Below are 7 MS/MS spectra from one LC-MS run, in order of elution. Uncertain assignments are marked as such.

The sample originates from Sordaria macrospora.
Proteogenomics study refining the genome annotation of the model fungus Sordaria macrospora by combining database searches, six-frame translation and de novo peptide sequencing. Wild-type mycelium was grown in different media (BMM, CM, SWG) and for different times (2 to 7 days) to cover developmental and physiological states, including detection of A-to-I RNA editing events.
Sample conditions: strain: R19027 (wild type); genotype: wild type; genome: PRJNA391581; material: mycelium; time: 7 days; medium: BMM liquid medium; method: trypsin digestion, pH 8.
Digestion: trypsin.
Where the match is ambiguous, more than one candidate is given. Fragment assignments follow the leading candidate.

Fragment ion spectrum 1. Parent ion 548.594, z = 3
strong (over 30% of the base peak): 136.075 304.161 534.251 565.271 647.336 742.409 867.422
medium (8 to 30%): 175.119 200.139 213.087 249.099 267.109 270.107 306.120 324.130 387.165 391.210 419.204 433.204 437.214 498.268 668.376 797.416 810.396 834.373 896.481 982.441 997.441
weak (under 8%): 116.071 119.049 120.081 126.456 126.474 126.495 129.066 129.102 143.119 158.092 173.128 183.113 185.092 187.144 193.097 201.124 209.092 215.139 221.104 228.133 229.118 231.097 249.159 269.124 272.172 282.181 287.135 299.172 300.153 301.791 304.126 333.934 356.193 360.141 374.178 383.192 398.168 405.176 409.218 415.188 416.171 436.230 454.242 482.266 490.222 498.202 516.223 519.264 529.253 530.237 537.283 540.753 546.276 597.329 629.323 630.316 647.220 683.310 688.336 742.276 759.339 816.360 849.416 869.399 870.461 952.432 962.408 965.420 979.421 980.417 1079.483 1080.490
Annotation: none
Likeliest peptide: no reliable match

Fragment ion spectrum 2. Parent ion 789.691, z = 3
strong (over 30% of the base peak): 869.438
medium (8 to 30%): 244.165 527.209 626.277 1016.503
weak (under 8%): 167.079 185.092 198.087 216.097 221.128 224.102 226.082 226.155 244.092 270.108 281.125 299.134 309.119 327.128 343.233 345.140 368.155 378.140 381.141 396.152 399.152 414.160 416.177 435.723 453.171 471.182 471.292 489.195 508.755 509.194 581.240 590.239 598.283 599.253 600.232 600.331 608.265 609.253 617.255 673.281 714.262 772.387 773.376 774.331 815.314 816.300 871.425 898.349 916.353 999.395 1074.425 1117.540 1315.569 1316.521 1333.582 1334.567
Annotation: none
Likeliest peptide: unassigned

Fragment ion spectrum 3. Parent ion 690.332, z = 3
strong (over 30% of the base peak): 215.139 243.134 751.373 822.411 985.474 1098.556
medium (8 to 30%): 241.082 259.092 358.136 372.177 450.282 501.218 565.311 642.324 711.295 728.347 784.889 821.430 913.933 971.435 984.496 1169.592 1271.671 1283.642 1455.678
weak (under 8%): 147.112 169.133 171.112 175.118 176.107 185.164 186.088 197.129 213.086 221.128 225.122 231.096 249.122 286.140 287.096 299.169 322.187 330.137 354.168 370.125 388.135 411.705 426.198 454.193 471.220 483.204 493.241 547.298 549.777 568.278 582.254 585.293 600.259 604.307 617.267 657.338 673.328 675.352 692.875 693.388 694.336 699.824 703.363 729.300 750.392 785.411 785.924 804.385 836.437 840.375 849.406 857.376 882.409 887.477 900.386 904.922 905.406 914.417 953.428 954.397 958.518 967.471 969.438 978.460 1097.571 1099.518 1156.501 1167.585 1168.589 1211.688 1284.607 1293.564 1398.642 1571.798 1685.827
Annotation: none
Likeliest peptide: none found
Seems to contain ions of: IEEELGDNAIYAGENFRK (3+, m/z 690.00): y1 147.11, b2 243.13, b3 372.18, y3 450.28, b4 501.22, y6 750.39, y7 821.43, b9 971.44, y8 984.50, y9 1097.57

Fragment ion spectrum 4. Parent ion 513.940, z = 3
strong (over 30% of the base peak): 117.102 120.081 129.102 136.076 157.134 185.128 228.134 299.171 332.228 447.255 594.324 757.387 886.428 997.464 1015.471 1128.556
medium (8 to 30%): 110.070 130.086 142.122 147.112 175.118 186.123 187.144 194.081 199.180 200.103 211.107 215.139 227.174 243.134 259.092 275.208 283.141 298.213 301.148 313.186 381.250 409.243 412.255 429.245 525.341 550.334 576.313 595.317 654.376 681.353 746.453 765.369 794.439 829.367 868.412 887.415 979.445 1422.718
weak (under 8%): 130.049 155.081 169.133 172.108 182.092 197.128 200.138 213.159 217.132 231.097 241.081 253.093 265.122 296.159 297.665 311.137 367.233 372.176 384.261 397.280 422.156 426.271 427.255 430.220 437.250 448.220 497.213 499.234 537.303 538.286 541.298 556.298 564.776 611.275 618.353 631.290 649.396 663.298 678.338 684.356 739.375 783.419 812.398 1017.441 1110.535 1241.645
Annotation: none
Likeliest peptide: unassigned

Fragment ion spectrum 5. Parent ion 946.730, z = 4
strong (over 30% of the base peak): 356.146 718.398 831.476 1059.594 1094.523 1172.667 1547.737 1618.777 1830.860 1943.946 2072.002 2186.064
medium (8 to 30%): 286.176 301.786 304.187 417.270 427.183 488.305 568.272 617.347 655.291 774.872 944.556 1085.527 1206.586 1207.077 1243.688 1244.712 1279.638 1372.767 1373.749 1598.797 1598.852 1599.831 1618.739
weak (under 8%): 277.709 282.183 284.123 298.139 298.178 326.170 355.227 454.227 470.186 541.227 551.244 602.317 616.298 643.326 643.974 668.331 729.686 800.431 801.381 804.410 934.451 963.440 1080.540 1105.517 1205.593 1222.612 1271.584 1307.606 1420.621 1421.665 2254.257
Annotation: none
Likeliest peptide: no reliable match

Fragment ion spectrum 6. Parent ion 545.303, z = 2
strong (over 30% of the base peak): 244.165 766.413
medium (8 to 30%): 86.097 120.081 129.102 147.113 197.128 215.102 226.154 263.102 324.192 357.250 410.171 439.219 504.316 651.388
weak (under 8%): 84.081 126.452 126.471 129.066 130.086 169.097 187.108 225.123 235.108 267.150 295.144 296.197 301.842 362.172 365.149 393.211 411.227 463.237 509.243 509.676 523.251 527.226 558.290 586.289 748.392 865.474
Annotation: none
Likeliest peptide: unidentified

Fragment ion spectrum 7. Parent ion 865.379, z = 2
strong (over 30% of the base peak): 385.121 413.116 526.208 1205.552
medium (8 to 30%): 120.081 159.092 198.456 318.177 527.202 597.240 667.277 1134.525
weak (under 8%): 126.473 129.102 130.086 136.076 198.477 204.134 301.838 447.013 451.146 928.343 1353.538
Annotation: none
Likeliest peptide: no peptide assigned